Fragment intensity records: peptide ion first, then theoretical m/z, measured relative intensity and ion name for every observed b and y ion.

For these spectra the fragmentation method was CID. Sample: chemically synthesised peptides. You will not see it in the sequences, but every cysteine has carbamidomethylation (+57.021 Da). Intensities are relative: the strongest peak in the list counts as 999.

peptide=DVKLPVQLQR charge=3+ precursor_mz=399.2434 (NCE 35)
• 152.092 <1> y2^2+
• 175.119 <12> y1
• 208.634 <22> y3^2+
• 215.103 <135> b2
• 228.644 <2> b4^2+
• 272.664 <93> y4^2+
• 277.171 <86> b5^2+
• 303.178 <63> y2
• 322.198 <7> y5^2+
• 326.705 <92> b6^2+
• 343.198 <6> b3
• 370.724 <13> y6^2+
• 390.734 <350> b7^2+
• 416.262 <292> y3
• 427.266 <31> y7^2+
• 447.276 <57> b8^2+
• 456.282 <27> b4
• 491.314 <999> y8^2+
• 511.306 <8> b9^2+
• 540.848 <27> y9^2+
• 544.320 <211> y4
• 553.334 <96> b5
• 643.389 <2> y5
• 652.403 <100> b6
• 740.441 <2> y6
• 780.461 <23> b7
• 853.525 <2> y7

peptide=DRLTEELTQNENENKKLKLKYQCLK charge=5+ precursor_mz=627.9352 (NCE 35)
• 193.113 <2> b3^2+
• 260.197 <13> y2
• 272.135 <36> b2
• 280.486 <7> y6^3+
• 308.158 <26> b5^2+
• 318.181 <5> y7^3+
• 356.178 <29> y5^2+
• 372.680 <47> b6^2+
• 385.219 <43> b3
• 398.574 <24> y9^3+
• 420.226 <79> y6^2+
• 420.228 <79> y3
• 429.222 <149> b7^2+
• 441.272 <38> y10^3+
• 476.768 <34> y7^2+
• 479.746 <483> b8^2+
• 483.971 <33> y11^3+
• 486.267 <120> b4
• 521.985 <191> y12^3+
• 543.775 <43> b9^2+
• 548.286 <42> y4
• 597.357 <83> y9^2+
• 600.796 <97> b10^2+
• 605.622 <324> b15^3+
• 615.310 <310> b5
• 646.028 <354> y15^3+
• 648.320 <35> b16^3+
• 661.405 <134> y10^2+
• 665.318 <45> b11^2+
• 711.349 <151> y5
• 744.352 <999> b6
• 766.408 <38> b19^3+
• 782.474 <49> y12^2+
• 798.105 <219> y19^3+
• 809.106 <45> b20^3+
• 839.444 <60> y6
• 843.882 <24> b14^2+
• 857.436 <460> b7
• 863.461 <10> b21^3+
• 904.017 <32> y14^2+
• 906.147 <11> b22^3+
• 907.929 <9> b15^2+
• 952.528 <40> y7
• 955.511 <14> y23^3+
• 958.484 <88> b8
• 959.491 <61> b23^3+
• 968.538 <14> y15^2+
• 997.185 <5> b24^3+
• 1007.545 <8> y24^3+
• 1025.559 <37> y16^2+
• 1028.519 <10> b17^2+
• 1080.623 <8> y8
• 1086.543 <20> b9
• 1089.589 <4> y17^2+
• 1092.566 <3> b18^2+
• 1149.108 <1> b19^2+
• 1193.708 <4> y9
• 1196.655 <3> y19^2+
• 1200.585 <3> b10
• 1294.688 <1> b21^2+
• 1321.802 <1> y10
• 1329.628 <1> b11
• 1432.763 <1> y23^2+
• 1443.671 <1> b12
• 1449.897 <1> y11

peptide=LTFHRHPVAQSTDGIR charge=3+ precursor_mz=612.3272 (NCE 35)
• 173.116 <5> y3^2+
• 175.119 <22> y1
• 215.139 <19> b2
• 250.137 <12> b4^2+
• 281.153 <7> y5^2+
• 288.203 <18> y2
• 328.187 <16> b5^2+
• 345.224 <134> y3
• 362.207 <7> b3
• 396.717 <63> b6^2+
• 424.217 <25> y8^2+
• 445.243 <60> b7^2+
• 460.251 <46> y4
• 494.777 <231> b8^2+
• 499.266 <102> b4
• 522.278 <299> y10^2+
• 530.296 <185> b9^2+
• 561.299 <63> y5
• 590.807 <524> y11^2+
• 594.325 <999> b10^2+
• 648.331 <109> y6
• 655.367 <57> b5
• 668.858 <191> y12^2+
• 688.365 <50> b12^2+
• 737.387 <241> y13^2+
• 745.879 <271> b13^2+
• 774.389 <76> b14^2+
• 776.390 <144> y7
• 792.426 <224> b6
• 810.921 <206> y14^2+
• 830.931 <72> b15^2+
• 847.427 <270> y8
• 861.445 <56> y15^2+
• 889.479 <25> b7
• 946.495 <47> y9
• 988.548 <18> b8
• 1043.548 <61> y10
• 1059.585 <23> b9

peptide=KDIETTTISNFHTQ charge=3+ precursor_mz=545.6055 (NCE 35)
• 179.110 <1> b3^2+
• 193.095 <1> y3^2+
• 244.129 <5> b2
• 248.124 <35> y2
• 294.155 <7> b5^2+
• 323.651 <27> y5^2+
• 344.679 <9> b6^2+
• 357.213 <16> b3
• 367.167 <269> y6^2+
• 385.183 <106> y3
• 395.203 <50> b7^2+
• 423.709 <243> y7^2+
• 451.745 <207> b8^2+
• 474.233 <152> y8^2+
• 486.256 <156> b4
• 495.261 <402> b9^2+
• 524.757 <109> y9^2+
• 532.251 <351> y4
• 552.283 <23> b10^2+
• 575.280 <13> y10^2+
• 587.304 <38> b5
• 625.817 <72> b11^2+
• 639.802 <8> y11^2+
• 646.294 <308> y5
• 688.351 <119> b6
• 694.346 <95> b12^2+
• 696.344 <8> y12^2+
• 733.326 <999> y6
• 744.870 <44> b13^2+
• 789.399 <390> b7
• 846.410 <107> y7
• 902.483 <157> b8
• 947.458 <25> y8
• 989.515 <17> b9
• 1103.558 <3> b10
• 1149.553 <1> y10

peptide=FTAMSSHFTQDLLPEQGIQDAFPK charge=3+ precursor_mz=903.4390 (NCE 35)
• 289.153 <4> y5^2+
• 320.160 <4> b3
• 353.182 <5> y6^2+
• 381.666 <2> b7^2+
• 391.234 <106> y3
• 438.235 <1> y8^2+
• 451.201 <7> b4
• 455.200 <9> b8^2+
• 462.271 <29> y4
• 502.264 <11> y9^2+
• 538.233 <3> b5
• 569.753 <19> b10^2+
• 577.298 <73> y5
• 615.312 <452> y11^2+
• 627.266 <142> b11^2+
• 671.854 <113> y12^2+
• 683.808 <296> b12^2+
• 705.357 <81> y6
• 728.396 <9> y13^2+
• 740.350 <395> b13^2+
• 762.324 <23> b7
• 785.909 <24> y14^2+
• 788.877 <31> b14^2+
• 818.441 <54> y7
• 853.398 <28> b15^2+
• 875.462 <200> y8
• 917.427 <9> b16^2+
• 945.938 <69> b17^2+
• 973.997 <16> y17^2+
• 1002.480 <73> b18^2+
• 1003.521 <76> y9
• 1066.510 <90> b19^2+
• 1086.042 <7> y19^2+
• 1124.023 <22> b20^2+
• 1129.558 <24> y20^2+
• 1132.563 <50> y10
• 1138.499 <29> b10
• 1159.542 <591> b21^2+
• 1195.078 <4> y21^2+
• 1229.616 <818> y11
• 1230.597 <429> y22^2+
• 1233.076 <999> b22^2+
• 1253.526 <24> b11
• 1281.602 <42> b23^2+
• 1342.700 <41> y12
• 1366.610 <69> b12
• 1479.694 <284> b13
• 1576.746 <2> b14
• 1698.870 <3> y15

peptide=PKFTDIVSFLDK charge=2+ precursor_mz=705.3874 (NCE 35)
• 226.155 <153> b2
• 262.140 <46> y2
• 373.223 <126> b3
• 375.224 <42> y3
• 401.229 <6> b7^2+
• 411.242 <2> y7^2+
• 444.745 <4> b8^2+
• 468.755 <4> y8^2+
• 474.271 <54> b4
• 518.279 <7> b9^2+
• 522.292 <78> y4
• 589.298 <209> b5
• 609.324 <259> y5
• 632.335 <67> b11^2+
• 656.861 <353> y11^2+
• 708.393 <63> y6
• 801.451 <196> b7
• 821.477 <336> y7
• 888.483 <59> b8
• 936.504 <190> y8
• 1035.551 <64> b9
• 1037.551 <403> y9
• 1148.635 <99> b10
• 1184.620 <999> y10
• 1263.662 <162> b11
• 1312.715 <17> y11

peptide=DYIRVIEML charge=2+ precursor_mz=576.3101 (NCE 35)
• 263.142 <161> y2
• 279.098 <95> b2
• 324.179 <4> b5^2+
• 392.182 <193> b3
• 392.185 <193> y3
• 437.265 <19> y7^2+
• 445.243 <354> b7^2+
• 505.269 <95> y4
• 510.763 <999> b8^2+
• 548.283 <305> b4
• 604.337 <24> y5
• 647.351 <42> b5
• 760.435 <418> b6
• 760.439 <418> y6
• 873.523 <67> y7
• 889.478 <442> b7
• 1020.518 <197> b8

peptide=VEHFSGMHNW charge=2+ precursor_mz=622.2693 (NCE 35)
• 205.097 <62> y1
• 229.118 <14> b2
• 319.140 <105> y2
• 329.153 <17> b6^2+
• 366.150 <131> y6^2+
• 366.177 <131> b3
• 456.199 <112> y3
• 463.203 <114> b8^2+
• 508.214 <999> y8^2+
• 513.246 <199> b4
• 520.224 <403> b9^2+
• 572.735 <172> y9^2+
• 587.240 <102> y4
• 600.278 <537> b5
• 644.261 <75> y5
• 657.299 <19> b6
• 731.293 <219> y6
• 788.340 <79> b7
• 878.361 <259> y7
• 925.398 <181> b8
• 1015.420 <77> y8
• 1039.441 <72> b9
• 1144.463 <9> y9

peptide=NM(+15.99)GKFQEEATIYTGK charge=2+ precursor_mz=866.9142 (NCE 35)
• 262.086 <62> b2
• 305.182 <183> y3
• 319.107 <54> b3
• 377.211 <5> y7^2+
• 426.189 <33> b7^2+
• 447.202 <94> b4
• 468.245 <633> y4
• 490.711 <13> b8^2+
• 506.253 <15> y9^2+
• 526.229 <35> b9^2+
• 570.283 <11> y10^2+
• 576.753 <85> b10^2+
• 581.329 <176> y5
• 594.270 <139> b5
• 633.295 <36> b11^2+
• 682.377 <236> y6
• 707.864 <76> y12^2+
• 714.827 <33> b12^2+
• 722.329 <181> b6
• 736.375 <420> y13^2+
• 753.414 <289> y7
• 765.351 <51> b13^2+
• 793.861 <46> b14^2+
• 809.893 <213> y14^2+
• 851.372 <191> b7
• 882.457 <332> y8
• 980.414 <122> b8
• 1011.499 <359> y9
• 1051.451 <128> b9
• 1139.558 <378> y10
• 1152.499 <116> b10
• 1265.583 <381> b11
• 1286.626 <999> y11
• 1414.721 <42> y12
• 1428.646 <148> b12
• 1471.743 <253> y13
• 1529.694 <88> b13
• 1586.716 <29> b14

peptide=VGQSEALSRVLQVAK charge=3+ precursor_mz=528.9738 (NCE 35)
• 157.097 <23> b2
• 159.113 <1> y3^2+
• 218.150 <5> y2
• 223.142 <1> y4^2+
• 279.684 <1> y5^2+
• 285.156 <51> b3
• 317.218 <6> y3
• 329.218 <1> y6^2+
• 372.188 <15> b4
• 407.269 <18> y7^2+
• 445.277 <17> y4
• 450.785 <101> y8^2+
• 464.746 <120> b9^2+
• 501.230 <24> b5
• 507.327 <59> y9^2+
• 514.280 <28> b10^2+
• 542.846 <98> y10^2+
• 558.361 <34> y5
• 570.822 <6> b11^2+
• 572.267 <5> b6
• 607.367 <116> y11^2+
• 634.852 <14> b12^2+
• 650.883 <476> y12^2+
• 657.429 <52> y6
• 684.386 <8> b13^2+
• 685.352 <6> b7
• 714.912 <509> y13^2+
• 719.904 <4> b14^2+
• 743.423 <999> y14^2+
• 772.384 <2> b8
• 813.531 <2> y7
• 900.562 <1> y8
• 928.485 <2> b9
• 1013.647 <1> y9
• 1027.553 <1> b10
• 1084.684 <1> y10
• 1140.637 <1> b11
• 1213.726 <1> y11
• 1268.696 <1> b12

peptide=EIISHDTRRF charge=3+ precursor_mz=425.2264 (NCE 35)
• 161.597 <1> y2^2+
• 166.086 <12> y1
• 239.648 <3> y3^2+
• 243.134 <17> b2
• 290.172 <999> y4^2+
• 322.187 <2> y2
• 347.685 <12> y5^2+
• 348.172 <2> b6^2+
• 356.218 <8> b3
• 416.215 <35> y6^2+
• 443.250 <2> b4
• 459.731 <127> y7^2+
• 516.273 <199> y8^2+
• 554.797 <19> b9^2+
• 572.815 <10> y9^2+
• 579.336 <4> y4
• 580.309 <2> b5
• 695.336 <97> b6

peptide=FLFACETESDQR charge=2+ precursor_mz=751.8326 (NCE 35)
• 261.160 <168> b2
• 303.178 <203> y2
• 368.167 <1> y6^2+
• 408.228 <217> b3
• 418.204 <135> y3
• 479.265 <117> b4
• 505.237 <462> y4
• 512.704 <140> y8^2+
• 548.222 <41> y9^2+
• 621.756 <999> y10^2+
• 634.279 <298> y5
• 639.296 <129> b5
• 678.298 <61> y11^2+
• 735.327 <480> y6
• 768.339 <128> b6
• 864.369 <426> y7
• 869.386 <110> b7
• 998.429 <247> b8
• 1024.400 <799> y8
• 1085.461 <92> b9
• 1095.437 <625> y9
• 1200.488 <169> b10
• 1242.505 <460> y10
• 1328.546 <63> b11
• 1355.590 <10> y11

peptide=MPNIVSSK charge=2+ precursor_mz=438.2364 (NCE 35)
• 147.113 <11> y1
• 229.101 <49> b2
• 234.145 <11> y2
• 267.168 <2> y5^2+
• 321.177 <83> y3
• 324.190 <20> y6^2+
• 343.143 <39> b3
• 372.716 <999> y7^2+
• 420.245 <214> y4
• 456.228 <50> b4
• 533.329 <73> y5
• 555.296 <36> b5
• 642.328 <8> b6
• 647.372 <323> y6
• 729.360 <7> b7
• 744.425 <916> y7

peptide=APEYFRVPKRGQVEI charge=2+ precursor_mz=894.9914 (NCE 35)
• 298.140 <11> b3
• 360.213 <3> y3
• 415.248 <8> y7^2+
• 432.224 <1> b7^2+
• 461.203 <17> b4
• 488.271 <1> y4
• 513.309 <13> y9^2+
• 545.293 <5> y5
• 591.359 <18> y10^2+
• 608.271 <18> b5
• 622.849 <55> b10^2+
• 651.359 <13> b11^2+
• 701.394 <60> y6
• 715.389 <44> b12^2+
• 746.425 <999> y12^2+
• 764.373 <734> b6
• 810.946 <52> y13^2+
• 829.444 <558> b14^2+
• 829.489 <558> y7
• 859.473 <192> y14^2+
• 863.441 <140> b7
• 926.542 <156> y8
• 1025.610 <118> y9
• 1088.589 <43> b9
• 1181.711 <6> y10
• 1244.690 <10> b10
• 1301.711 <1> b11
• 1328.780 <4> y11
• 1491.843 <2> y12
• 1528.838 <2> b13